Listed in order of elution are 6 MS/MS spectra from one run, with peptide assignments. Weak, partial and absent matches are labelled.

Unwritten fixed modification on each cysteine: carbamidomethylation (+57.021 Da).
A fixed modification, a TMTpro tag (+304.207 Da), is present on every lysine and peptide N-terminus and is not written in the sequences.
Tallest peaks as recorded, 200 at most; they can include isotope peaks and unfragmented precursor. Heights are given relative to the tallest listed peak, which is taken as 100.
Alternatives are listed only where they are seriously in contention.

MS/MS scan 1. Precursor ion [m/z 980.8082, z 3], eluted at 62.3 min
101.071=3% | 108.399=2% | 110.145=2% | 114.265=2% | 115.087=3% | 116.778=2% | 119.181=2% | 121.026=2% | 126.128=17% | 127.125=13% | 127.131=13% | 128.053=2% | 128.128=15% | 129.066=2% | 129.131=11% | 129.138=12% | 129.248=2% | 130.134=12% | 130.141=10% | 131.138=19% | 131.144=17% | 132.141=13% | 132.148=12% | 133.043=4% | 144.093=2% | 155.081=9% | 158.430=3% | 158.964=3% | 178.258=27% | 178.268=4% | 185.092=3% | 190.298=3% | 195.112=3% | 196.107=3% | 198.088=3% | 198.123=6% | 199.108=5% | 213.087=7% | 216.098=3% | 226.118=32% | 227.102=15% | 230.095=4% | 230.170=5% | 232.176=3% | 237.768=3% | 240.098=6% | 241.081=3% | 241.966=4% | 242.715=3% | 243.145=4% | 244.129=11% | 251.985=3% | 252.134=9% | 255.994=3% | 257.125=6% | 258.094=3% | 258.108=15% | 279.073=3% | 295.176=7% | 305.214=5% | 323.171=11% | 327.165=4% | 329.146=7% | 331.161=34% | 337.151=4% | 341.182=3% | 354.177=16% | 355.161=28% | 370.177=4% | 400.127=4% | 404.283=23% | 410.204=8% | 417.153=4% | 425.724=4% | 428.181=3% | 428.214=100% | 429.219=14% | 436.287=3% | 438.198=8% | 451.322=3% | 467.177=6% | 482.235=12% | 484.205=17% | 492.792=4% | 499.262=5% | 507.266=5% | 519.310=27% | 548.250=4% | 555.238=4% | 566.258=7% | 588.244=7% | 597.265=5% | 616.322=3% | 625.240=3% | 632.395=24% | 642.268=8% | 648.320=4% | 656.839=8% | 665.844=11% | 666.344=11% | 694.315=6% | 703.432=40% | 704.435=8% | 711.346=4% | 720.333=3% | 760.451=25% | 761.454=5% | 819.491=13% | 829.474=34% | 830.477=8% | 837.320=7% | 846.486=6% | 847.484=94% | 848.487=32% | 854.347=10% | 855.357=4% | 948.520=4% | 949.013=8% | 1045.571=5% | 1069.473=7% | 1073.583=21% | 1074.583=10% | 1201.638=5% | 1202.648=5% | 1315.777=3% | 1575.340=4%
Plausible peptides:
  VDLAGSPEQEASGLPDPQQQCPPGAS at M+1: 90%
Molecular formula: C117[13C]7H196N32[15N]2O46S
Intensity explained: 77%
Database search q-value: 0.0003
Protein's organism: Mus musculus
Precursor neutral mass: 2939.403 Da (M+1 peak)
Order taken from the database: P7-E8, E10-D16, P17-Q20, P23-S26
Peaks accounted for: immonium Q (101.071) | reporter (126.128) | reporter (127.125) | reporter (127.131) | reporter (128.128) | int. AG (129.066) | reporter (129.131) | reporter (129.138) | reporter (130.134) | reporter (130.141) | reporter (131.138) | reporter (131.144) | reporter (132.141) | reporter (132.148) | immonium C(cam) (133.043) | int. PG (155.081) | int. SP (185.092) | int. PP (195.112) | int. PQ-CO (198.123) | int. PE-CO (199.108) | int. PD (213.087) | y3-H2O (216.098) | int. PQ (226.118) | int. PE (227.102) | int. EQ-H2O (240.098) | int. PPG (252.134) | int. QQ (257.125) | int. EQ (258.108) | cleaved tag (305.214) | int. PPGA (323.171) | int. QEA (329.146) | y4 (331.161) | int. PEQ-H2O (337.151) | int. PQQ (354.177) | int. PEQ (355.161) | b1 (404.283) | y5-H2O (410.204) | int. QQC (417.153) | y5 (428.214) | y5 13C (429.219) | int. PDPQ (438.198) | int. PQQQ (482.235) | int. PEQE (484.205) | b2 (519.310) | int. PEQEA (555.238) | int. PDPQQ (566.258) | y6 (588.244) | b3 (632.395) | int. PQQQC (642.268) | int. PDPQQQ (694.315) | b4 (703.432) | b4 13C (704.435) | b5 (760.451) | b5 13C (761.454) | a6 (819.491) | b6-H2O (829.474) | b6-H2O 13C (830.477) | b6 (847.484) | b6 13C (848.487) | y10 (1069.473) | b8 (1073.583) | b8 13C (1074.583) | b9 (1201.638) | b9 13C (1202.648)

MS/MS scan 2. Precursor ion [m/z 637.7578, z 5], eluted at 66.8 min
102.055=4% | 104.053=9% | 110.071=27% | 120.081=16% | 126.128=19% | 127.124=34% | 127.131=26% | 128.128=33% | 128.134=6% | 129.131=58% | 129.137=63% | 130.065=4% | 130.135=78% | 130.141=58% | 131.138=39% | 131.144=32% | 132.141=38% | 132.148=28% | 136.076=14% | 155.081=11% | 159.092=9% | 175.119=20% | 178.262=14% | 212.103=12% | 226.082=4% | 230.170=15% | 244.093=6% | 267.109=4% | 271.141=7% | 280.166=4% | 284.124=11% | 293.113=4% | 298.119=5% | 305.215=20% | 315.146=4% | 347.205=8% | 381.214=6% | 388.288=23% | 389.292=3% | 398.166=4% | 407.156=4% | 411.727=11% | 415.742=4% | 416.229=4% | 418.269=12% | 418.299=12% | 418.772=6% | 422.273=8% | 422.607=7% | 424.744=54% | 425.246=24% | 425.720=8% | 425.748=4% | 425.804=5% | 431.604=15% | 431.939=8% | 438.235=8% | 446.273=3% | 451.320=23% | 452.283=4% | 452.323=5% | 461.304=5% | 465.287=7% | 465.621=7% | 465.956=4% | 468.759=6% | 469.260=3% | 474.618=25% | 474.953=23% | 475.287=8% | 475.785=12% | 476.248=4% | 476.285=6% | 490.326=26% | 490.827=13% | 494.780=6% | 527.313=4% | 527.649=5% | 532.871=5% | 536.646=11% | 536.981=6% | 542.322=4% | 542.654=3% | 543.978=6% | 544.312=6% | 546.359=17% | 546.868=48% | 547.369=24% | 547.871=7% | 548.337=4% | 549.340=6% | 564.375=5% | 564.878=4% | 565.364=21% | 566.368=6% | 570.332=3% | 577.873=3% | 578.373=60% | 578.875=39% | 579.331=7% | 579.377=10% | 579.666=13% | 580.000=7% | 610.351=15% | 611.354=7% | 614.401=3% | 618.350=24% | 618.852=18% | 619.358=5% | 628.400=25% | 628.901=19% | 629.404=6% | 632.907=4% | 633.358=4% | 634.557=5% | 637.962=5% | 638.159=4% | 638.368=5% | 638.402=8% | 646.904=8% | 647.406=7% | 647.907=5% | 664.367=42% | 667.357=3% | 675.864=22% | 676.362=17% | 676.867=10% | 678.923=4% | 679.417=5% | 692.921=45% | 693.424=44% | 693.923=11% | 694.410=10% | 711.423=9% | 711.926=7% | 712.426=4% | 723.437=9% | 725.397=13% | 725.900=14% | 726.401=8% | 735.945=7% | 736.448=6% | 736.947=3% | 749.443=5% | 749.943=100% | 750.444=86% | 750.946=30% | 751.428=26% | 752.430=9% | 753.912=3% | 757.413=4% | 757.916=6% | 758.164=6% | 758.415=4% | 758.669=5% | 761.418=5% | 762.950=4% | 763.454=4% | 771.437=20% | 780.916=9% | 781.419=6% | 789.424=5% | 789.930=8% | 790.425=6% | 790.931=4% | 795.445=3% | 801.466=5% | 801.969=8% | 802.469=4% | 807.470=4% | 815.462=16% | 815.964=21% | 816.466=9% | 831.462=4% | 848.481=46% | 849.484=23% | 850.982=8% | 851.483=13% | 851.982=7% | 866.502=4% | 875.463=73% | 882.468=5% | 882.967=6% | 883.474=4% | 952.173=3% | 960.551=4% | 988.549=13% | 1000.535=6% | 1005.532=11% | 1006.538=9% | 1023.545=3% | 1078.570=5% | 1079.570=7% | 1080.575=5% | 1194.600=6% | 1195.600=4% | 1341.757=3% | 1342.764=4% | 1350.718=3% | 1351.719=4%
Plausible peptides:
  FTGIKHEWQVN[+0.9840]GLDDIKDR: 98%
Molecular formula: C125[13C]21H229N31[15N]6O41
Mass error: +0.9 ppm
Intensity explained: 43%
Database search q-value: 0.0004
Protein's organism: Mus musculus
Precursor neutral mass: 3183.753 Da
Order taken from the database: T2-G3, G12-D14, I16-D18
Peaks accounted for: immonium E (102.055) | immonium H (110.071) | immonium F (120.081) | reporter (126.128) | reporter (127.124) | reporter (127.131) | reporter (128.128) | reporter (128.134) | reporter (129.131) | reporter (129.137) | reporter (130.135) | reporter (130.141) | reporter (131.138) | reporter (131.144) | reporter (132.141) | reporter (132.148) | immonium W (159.092) | y1 (175.119) | cleaved tag (305.215) | y4(2+) (418.269) | y4(2+) 13C (418.772) | b6(3+) (431.604) | b6(3+) 13C (431.939) | b1 (452.283) | b7(3+) (474.618) | b7(3+) 13C (474.953) | b7(3+) 13C2 (475.287) | y5(2+) (475.785) | y5(2+) 13C (476.285) | b8(3+) (536.646) | b8(3+) 13C (536.981) | b5(2+) (578.373) | b5(2+) 13C (578.875) | b9(3+) (579.331) | b5(2+) 13C2 (579.377) | b9(3+) 13C (579.666) | b9(3+) 13C2 (580.000) | b3 (610.351) | b3 13C (611.354) | y8(2+) (618.350) | y8(2+) 13C (618.852) | y8(2+) 13C2 (619.358) | b6(2+) (646.904) | b6(2+) 13C (647.406) | b6(2+) 13C2 (647.907) | y9-NH3(2+) (667.357) | y9(2+) (675.864) | y9(2+) 13C (676.362) | y9(2+) 13C2 (676.867) | b7(2+) (711.423) | b7(2+) 13C (711.926) | b7(2+) 13C2 (712.426) | b4 (723.437) | y10(2+) (725.397) | y10(2+) 13C (725.900) | y10(2+) 13C2 (726.401) | y11-NH3(2+) (780.916) | y11-NH3(2+) 13C (781.419) | y11(2+) (789.424) | y11(2+) 13C (789.930) | y11(2+) 13C2 (790.425) | y11(2+) 13C3 (790.931) | y12(2+) (882.468) | y12(2+) 13C (882.967) | y12(2+) 13C2 (883.474) | y9 (1350.718) | y9 13C (1351.719)

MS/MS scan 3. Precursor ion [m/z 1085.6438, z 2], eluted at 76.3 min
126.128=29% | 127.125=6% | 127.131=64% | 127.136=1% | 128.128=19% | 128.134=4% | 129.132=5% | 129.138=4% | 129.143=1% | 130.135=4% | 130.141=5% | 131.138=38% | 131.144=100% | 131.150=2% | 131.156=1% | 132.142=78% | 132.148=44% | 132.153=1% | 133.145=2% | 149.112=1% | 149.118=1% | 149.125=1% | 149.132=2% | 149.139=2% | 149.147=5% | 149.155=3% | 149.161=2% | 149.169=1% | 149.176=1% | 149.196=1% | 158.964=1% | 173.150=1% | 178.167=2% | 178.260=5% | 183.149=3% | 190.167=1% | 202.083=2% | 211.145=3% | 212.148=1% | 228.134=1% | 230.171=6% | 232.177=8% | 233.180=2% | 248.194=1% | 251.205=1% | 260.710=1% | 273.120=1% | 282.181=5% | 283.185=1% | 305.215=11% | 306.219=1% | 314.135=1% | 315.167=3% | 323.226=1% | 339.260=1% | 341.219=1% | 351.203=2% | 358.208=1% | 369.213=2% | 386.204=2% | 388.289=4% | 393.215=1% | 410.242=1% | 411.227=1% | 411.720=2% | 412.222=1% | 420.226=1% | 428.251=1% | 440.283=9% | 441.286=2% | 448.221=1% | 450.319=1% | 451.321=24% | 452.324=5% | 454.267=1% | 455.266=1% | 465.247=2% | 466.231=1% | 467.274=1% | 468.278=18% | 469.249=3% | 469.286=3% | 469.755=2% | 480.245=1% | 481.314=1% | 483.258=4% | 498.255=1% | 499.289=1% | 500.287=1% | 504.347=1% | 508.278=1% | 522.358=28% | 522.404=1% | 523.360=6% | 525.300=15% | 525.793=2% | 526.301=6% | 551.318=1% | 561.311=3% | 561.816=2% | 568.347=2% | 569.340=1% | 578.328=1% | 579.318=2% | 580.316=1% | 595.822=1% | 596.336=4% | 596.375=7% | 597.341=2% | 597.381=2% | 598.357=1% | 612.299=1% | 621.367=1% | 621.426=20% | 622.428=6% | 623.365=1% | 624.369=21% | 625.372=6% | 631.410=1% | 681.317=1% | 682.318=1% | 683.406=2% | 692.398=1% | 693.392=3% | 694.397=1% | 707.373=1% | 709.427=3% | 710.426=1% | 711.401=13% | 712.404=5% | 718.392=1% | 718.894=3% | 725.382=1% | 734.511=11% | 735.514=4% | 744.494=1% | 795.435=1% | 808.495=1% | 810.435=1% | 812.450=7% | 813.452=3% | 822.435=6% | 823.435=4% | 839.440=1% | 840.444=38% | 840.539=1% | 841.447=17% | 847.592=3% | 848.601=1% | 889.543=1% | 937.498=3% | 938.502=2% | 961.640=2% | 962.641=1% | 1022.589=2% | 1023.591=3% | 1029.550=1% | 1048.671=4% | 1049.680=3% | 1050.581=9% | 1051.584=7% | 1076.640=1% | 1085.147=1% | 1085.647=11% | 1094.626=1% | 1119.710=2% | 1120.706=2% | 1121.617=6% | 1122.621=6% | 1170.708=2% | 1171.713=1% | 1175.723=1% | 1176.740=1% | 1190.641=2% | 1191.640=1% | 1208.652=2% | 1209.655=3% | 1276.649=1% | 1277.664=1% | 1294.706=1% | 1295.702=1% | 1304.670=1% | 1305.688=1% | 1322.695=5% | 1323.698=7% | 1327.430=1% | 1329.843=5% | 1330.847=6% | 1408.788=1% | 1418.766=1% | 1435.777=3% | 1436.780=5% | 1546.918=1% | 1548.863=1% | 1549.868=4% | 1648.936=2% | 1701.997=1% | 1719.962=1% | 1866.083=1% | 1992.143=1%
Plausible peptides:
  YGVSEPLASNIIVAK at M+1: 99%
Molecular formula: C87[13C]14H167N19[15N]4O28
Intensity explained: 86%
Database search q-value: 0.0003
Protein's organism: Mus musculus
Precursor neutral mass: 2169.273 Da (M+1 peak)
Order taken from the database: none
Peaks accounted for: reporter (126.128) | reporter (127.125) | reporter (127.131) | reporter (127.136) | reporter (128.128) | reporter (128.134) | reporter (129.132) | reporter (129.138) | reporter (129.143) | reporter (130.135) | reporter (130.141) | reporter (131.138) | reporter (131.144) | reporter (131.150) | reporter (132.142) | reporter (132.148) | reporter (132.153) | reporter (133.145) | int. PL-CO (183.149) | int. SN (202.083) | int. PL (211.145) | int. PL 13C (212.148) | int. NI (228.134) | int. ASN (273.120) | int. PLA (282.181) | int. PLA 13C (283.185) | cleaved tag (305.215) | cleaved tag 13C (306.219) | int. SEP (314.135) | int. SNI (315.167) | int. NII (341.219) | int. PLAS (369.213) | int. LASN (386.204) | int. EPLA (411.227) | int. SNII (428.251) | a1 (440.283) | a1 13C (441.286) | y1 (451.321) | y1 13C (452.324) | b1 (468.278) | b1 13C (469.286) | int. PLASN (483.258) | y2-H2O (504.347) | y2 (522.358) | y2 13C (523.360) | b2 (525.300) | b2 13C (526.301) | a3 (596.375) | a3 13C (597.381) | y3 (621.426) | y3 13C (622.428) | b3 (624.369) | b3 13C (625.372) | a4 (683.406) | b4-H2O (693.392) | b4-H2O 13C (694.397) | b4 (711.401) | b4 13C (712.404) | y4 (734.511) | y4 13C (735.514) | a5 (812.450) | a5 13C (813.452) | b5-H2O (822.435) | b5-H2O 13C (823.435) | b5 (840.444) | b5 13C (841.447) | y5 (847.592) | y5 13C (848.601) | b6 (937.498) | b6 13C (938.502) | y6 (961.640) | y6 13C (962.641) | a7 (1022.589) | a7 13C (1023.591) | y7 (1048.671) | y7 13C (1049.680) | b7 (1050.581) | b7 13C (1051.584) | p-NH3(2+) (1076.640) | p(2+) (1085.147) | p(2+) 13C (1085.647) | y8 (1119.710) | y8 13C (1120.706) | b8 (1121.617) | b8 13C (1122.621) | b9-H2O (1190.641) | b9-H2O 13C (1191.640) | b9 (1208.652) | b9 13C (1209.655) | a10 (1294.706) | a10 13C (1295.702) | b10 (1322.695) | b10 13C (1323.698) | y10 (1329.843) | y10 13C (1330.847) | b11 (1435.777) | b11 13C (1436.780) | b12 (1548.863) | b12 13C (1549.868) | y14 (1701.997)

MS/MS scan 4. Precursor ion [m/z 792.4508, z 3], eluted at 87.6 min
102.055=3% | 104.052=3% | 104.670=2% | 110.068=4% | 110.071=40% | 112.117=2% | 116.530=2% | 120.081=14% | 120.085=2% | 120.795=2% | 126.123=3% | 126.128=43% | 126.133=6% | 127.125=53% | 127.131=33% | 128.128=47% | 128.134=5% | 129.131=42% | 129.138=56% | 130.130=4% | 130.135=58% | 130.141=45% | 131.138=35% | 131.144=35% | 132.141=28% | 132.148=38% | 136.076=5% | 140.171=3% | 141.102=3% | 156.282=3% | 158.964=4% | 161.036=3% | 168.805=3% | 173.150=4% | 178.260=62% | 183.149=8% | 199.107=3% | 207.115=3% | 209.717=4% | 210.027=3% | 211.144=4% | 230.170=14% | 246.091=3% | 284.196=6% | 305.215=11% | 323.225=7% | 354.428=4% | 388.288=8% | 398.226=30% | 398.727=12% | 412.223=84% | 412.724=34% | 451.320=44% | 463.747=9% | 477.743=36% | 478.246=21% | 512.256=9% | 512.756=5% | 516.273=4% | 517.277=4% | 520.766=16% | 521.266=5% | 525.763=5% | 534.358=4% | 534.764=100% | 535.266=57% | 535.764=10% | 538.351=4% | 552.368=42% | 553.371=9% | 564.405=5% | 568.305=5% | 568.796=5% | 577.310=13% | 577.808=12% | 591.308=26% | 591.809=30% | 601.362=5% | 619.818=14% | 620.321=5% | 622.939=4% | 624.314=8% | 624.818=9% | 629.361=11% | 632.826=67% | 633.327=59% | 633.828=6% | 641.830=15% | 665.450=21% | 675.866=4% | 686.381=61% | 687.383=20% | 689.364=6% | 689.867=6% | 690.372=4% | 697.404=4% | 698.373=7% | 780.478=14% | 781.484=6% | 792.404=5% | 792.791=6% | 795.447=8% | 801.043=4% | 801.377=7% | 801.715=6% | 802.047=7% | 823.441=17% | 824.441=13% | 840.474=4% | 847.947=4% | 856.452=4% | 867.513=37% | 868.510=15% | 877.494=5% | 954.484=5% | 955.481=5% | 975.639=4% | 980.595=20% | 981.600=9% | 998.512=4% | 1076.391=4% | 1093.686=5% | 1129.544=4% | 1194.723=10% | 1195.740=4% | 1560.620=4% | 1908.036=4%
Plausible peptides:
  N[-17.0265]GGLGHMNITLLSDITK: 70%
Precursor neutral mass: 2374.331 Da
Peaks accounted for: immonium M (104.052) | immonium H (110.071) | reporter (126.123) | reporter (126.128) | reporter (126.133) | reporter (127.125) | reporter (127.131) | reporter (128.128) | reporter (128.134) | reporter (129.131) | reporter (129.138) | reporter (130.130) | reporter (130.135) | reporter (130.141) | reporter (131.138) | reporter (131.144) | reporter (132.141) | reporter (132.148) | int. MN (246.091) | cleaved tag (305.215) | b6(2+) (412.223) | b6(2+) 13C (412.724) | y1 (451.320) | b7(2+) (477.743) | b7(2+) 13C (478.246) | b3 (516.273) | b8-H2O(2+) (525.763) | y2-H2O (534.358) | b8(2+) (534.764) | b8(2+) 13C (535.266) | b8(2+) 13C2 (535.764) | y2 (552.368) | y2 13C (553.371) | b9(2+) (591.308) | b9(2+) 13C (591.809) | a4 (601.362) | b4 (629.361) | b10-H2O(2+) (632.826) | b10-H2O(2+) 13C (633.327) | b10-H2O(2+) 13C2 (633.828) | b10(2+) (641.830) | y3 (665.450) | b5 (686.381) | b5 13C (687.383) | b11-H2O(2+) (689.364) | b11-H2O(2+) 13C (689.867) | b11-H2O(2+) 13C2 (690.372) | b11(2+) (698.373) | y4 (780.478) | y4 13C (781.484) | a6 (795.447) | b6 (823.441) | b6 13C (824.441) | y5 (867.513) | y5 13C (868.510) | b7 (954.484) | b7 13C (955.481) | y6 (980.595) | y6 13C (981.600) | y7 (1093.686) | y8 (1194.723)

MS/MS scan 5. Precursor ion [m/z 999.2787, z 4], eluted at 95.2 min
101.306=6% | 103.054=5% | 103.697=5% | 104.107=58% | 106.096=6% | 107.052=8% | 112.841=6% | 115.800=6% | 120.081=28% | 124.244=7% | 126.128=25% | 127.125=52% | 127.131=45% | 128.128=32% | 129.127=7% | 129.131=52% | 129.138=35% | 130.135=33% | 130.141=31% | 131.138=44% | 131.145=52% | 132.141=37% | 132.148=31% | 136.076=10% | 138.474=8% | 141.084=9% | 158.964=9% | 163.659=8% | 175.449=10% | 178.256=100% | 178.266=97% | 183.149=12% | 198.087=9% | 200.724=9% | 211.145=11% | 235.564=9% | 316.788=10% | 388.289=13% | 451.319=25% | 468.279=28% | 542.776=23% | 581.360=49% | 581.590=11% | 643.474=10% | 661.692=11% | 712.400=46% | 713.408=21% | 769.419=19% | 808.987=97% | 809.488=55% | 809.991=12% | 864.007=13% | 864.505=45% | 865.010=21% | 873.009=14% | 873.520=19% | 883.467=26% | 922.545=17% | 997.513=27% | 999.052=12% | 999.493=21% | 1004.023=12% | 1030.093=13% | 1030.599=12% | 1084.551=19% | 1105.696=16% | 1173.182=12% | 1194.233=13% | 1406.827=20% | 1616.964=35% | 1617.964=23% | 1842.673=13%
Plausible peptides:
  YLMGNNSSEDSFLTANTVQPLAETGLQLSKR at M+1: 85%
Molecular formula: C161[13C]14H284N42[15N]4O57S
Intensity explained: 67%
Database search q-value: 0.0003
Protein's organism: Mus musculus
Precursor neutral mass: 3993.086 Da (M+1 peak)
Order taken from the database: S8-A15, N16-T17, P20-L21, A22-T24, G25-R31
Peaks accounted for: immonium F (120.081) | reporter (126.128) | reporter (127.125) | reporter (127.131) | reporter (128.128) | reporter (129.127) | reporter (129.131) | reporter (129.138) | reporter (130.135) | reporter (130.141) | reporter (131.138) | reporter (131.145) | reporter (132.141) | reporter (132.148) | immonium Y (136.076) | int. PL-CO (183.149) | int. PL (211.145) | b1 (468.279) | b2 (581.360) | b3 (712.400) | b3 13C (713.408) | b4 (769.419) | y12(2+) (808.987) | y12(2+) 13C (809.488) | y12(2+) 13C2 (809.991) | y13-H2O(2+) (864.007) | y13-NH3(2+) (864.505) | y13-NH3(2+) 13C (865.010) | y13(2+) (873.009) | b5 (883.467) | y14(2+) (922.545) | b6 (997.513) | y16(2+) (1030.093) | y16(2+) 13C (1030.599) | b7 (1084.551) | y7 (1105.696) | y10 (1406.827) | y12 (1616.964) | y12 13C (1617.964)

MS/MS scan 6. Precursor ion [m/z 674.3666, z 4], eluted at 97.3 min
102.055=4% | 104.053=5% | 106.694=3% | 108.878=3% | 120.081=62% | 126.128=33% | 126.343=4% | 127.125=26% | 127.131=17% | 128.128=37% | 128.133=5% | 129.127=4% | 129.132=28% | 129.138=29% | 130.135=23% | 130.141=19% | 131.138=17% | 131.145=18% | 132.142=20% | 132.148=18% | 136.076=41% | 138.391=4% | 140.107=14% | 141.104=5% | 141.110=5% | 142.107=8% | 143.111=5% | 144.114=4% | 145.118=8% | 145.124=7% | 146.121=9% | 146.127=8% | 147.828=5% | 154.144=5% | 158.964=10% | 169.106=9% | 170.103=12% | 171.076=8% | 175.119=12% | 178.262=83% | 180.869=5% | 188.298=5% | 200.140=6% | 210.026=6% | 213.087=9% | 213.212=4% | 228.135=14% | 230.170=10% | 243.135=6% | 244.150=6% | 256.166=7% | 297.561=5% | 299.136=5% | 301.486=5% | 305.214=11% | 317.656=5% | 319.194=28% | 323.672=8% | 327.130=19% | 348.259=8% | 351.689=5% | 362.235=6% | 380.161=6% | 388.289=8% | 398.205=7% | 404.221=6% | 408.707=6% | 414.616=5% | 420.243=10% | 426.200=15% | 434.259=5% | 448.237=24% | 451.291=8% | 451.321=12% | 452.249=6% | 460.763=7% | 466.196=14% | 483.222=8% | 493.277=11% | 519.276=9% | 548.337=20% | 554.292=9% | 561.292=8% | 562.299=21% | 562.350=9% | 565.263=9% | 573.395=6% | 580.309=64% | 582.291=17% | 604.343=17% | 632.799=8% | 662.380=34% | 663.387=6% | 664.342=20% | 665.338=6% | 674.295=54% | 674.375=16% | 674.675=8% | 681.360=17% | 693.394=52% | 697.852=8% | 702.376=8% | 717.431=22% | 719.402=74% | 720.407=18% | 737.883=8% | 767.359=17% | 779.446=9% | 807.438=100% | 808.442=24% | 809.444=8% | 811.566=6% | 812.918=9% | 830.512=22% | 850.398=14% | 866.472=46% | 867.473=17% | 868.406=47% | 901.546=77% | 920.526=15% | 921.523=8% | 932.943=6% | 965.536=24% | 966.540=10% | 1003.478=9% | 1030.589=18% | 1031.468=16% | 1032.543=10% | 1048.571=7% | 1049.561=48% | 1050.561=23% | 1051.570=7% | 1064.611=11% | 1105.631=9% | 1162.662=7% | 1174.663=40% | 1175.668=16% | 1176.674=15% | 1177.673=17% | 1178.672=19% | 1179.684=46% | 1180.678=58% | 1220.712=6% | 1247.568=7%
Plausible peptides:
  GMSLNLEPDNVGVVVFGND[-18.0106]K: 90%
Molecular formula: C107[13C]14H194N26[15N]4O36S
Mass error: +1.1 ppm
Intensity explained: 48%
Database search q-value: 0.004
Protein's organism: Mus musculus
Precursor neutral mass: 2693.437 Da
Order taken from the database: P8-V13
Peaks accounted for: immonium E (102.055) | immonium M (104.053) | immonium F (120.081) | reporter (126.128) | reporter (127.125) | reporter (127.131) | reporter (128.128) | reporter (128.133) | reporter (129.127) | reporter (129.132) | reporter (129.138) | reporter (130.135) | reporter (130.141) | reporter (131.138) | reporter (131.145) | reporter (132.142) | reporter (132.148) | int. VGV (256.166) | cleaved tag (305.214) | int. PDN (327.130) | y4-NH3(2+) (351.689) | b1 (362.235) | int. PDNV (426.200) | y1 (451.321) | int. PDNVG (483.222) | b2 (493.277) | y2 (548.337) | b3-H2O (562.299) | b3 (580.309) | int. PDNVGV (582.291) | y3 (662.380) | y3 13C (663.387) | b4 (693.394) | y4-NH3 (702.376) | y4 (719.402) | y4 13C (720.407) | a5 (779.446) | b5 (807.438) | b5 13C (808.442) | b5 13C2 (809.444) | y5 (866.472) | y5 13C (867.473) | b6 (920.526) | b6 13C (921.523) | y6 (965.536) | y6 13C (966.540) | b7-NH3 (1032.543) | b7 (1049.561) | b7 13C (1050.561) | b7 13C2 (1051.570) | y7 (1064.611)

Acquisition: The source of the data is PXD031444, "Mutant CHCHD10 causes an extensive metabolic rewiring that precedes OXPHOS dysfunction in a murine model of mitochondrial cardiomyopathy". The material is from Mus musculus. Conditions of this sample: material: heart. Proteins were proteolysed with trypsin. The measurements used Orbitrap Fusion Lumos as the mass spectrometer and HCD for fragmentation.